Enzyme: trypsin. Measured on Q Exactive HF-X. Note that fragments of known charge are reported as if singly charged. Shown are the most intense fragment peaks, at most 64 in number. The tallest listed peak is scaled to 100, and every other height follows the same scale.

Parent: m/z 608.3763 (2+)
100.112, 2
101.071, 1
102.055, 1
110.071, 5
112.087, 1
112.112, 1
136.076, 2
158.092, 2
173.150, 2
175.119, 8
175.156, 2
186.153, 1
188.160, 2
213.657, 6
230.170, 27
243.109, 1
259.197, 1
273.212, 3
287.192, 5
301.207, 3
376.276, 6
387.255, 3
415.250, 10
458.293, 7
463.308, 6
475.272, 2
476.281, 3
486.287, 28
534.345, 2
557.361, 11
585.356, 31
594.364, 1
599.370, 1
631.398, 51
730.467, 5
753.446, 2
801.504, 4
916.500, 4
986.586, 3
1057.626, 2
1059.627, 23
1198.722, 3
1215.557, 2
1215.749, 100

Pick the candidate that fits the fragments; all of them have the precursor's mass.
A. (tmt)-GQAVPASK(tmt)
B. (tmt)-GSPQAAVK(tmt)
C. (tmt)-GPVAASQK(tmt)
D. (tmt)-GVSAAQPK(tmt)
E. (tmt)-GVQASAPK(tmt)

Option A: (tmt)-GQAVPASK(tmt). b and y ion matches: 11 for A, 2 for B, 2 for C, 2 for D and 4 for E.

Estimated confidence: secure
Peak labels:
imm Q 101.071
tag ion 230.170
a1 259.197
b1 287.192
y1 376.276
a2 387.255
b2 415.250
a3 458.293
y2 463.308
b3 486.287
y3 534.345
a4 557.361
b4 585.356
parent-H2O^2 599.370
y4 631.398
y5 730.467
b6 753.446
y6 801.504
parent 1215.749